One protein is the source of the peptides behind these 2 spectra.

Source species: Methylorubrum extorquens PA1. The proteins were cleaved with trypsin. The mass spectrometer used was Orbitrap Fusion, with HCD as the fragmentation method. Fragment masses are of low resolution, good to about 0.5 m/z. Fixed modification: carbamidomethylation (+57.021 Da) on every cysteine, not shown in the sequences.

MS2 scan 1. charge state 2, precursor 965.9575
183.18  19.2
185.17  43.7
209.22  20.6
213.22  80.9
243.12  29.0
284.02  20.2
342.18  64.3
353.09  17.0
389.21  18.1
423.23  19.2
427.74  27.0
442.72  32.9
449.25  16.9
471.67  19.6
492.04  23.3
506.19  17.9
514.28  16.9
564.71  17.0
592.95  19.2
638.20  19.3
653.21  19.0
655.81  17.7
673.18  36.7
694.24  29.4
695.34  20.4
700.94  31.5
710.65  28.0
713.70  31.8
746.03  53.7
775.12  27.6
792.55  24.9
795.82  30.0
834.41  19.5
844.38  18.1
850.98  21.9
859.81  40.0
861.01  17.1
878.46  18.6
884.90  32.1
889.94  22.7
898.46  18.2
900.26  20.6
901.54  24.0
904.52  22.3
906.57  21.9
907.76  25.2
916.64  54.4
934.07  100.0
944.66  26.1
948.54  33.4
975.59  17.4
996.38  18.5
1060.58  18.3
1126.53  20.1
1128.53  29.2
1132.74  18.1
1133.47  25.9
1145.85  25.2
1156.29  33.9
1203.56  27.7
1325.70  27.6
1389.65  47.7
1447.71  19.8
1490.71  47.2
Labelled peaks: 423.23 y3 | 898.46 y7 | 1128.53 y9 | 564.71 y9^2 | 1389.65 y11 | 1490.71 y12 | 746.03 y12^2 | 795.82 y13^2 | 859.81 y14^2 | 916.64 y15^2 | 213.22 b2 | 342.18 b3 | 901.54 b8-NH3 | 185.17 a2 | 514.28 a5
Putative peptide: VLEVTFNDDEKAM(+15.99)FEK
How sure: 99%
Alternatives: none found

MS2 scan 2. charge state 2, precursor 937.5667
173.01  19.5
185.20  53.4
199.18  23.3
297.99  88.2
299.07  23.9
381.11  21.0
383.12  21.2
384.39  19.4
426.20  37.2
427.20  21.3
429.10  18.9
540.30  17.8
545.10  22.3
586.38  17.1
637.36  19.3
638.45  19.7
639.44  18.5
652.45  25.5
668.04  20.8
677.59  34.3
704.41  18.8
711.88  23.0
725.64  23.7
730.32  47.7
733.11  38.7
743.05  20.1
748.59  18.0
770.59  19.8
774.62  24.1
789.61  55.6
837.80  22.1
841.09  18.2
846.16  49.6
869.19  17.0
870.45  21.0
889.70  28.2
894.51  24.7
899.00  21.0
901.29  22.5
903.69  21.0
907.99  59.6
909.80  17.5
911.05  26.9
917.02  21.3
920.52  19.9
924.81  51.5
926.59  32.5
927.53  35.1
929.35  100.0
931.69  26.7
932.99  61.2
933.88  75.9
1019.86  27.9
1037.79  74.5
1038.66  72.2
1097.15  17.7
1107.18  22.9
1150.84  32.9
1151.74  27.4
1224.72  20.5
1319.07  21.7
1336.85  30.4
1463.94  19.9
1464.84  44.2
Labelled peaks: 638.45 y6 | 1037.79 y11 | 1150.84 y12 | 1463.94 y16 | 185.20 b2 | 837.80 b9 | 894.51 b10 | 1151.74 y12 iso1
Putative peptide: IALIGAGQIGGTLAHLAGLK
How sure: 99%
Alternatives: none found

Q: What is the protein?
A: Malate dehydrogenase (mdh, A9W386).

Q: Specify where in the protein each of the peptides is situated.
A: IALIGAGQIGGTLAHLAGLK (6-25), VLEVTFNDDEKAMFEK (285-300).

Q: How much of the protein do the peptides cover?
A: Residue count: 36 covered of 320 total (11%).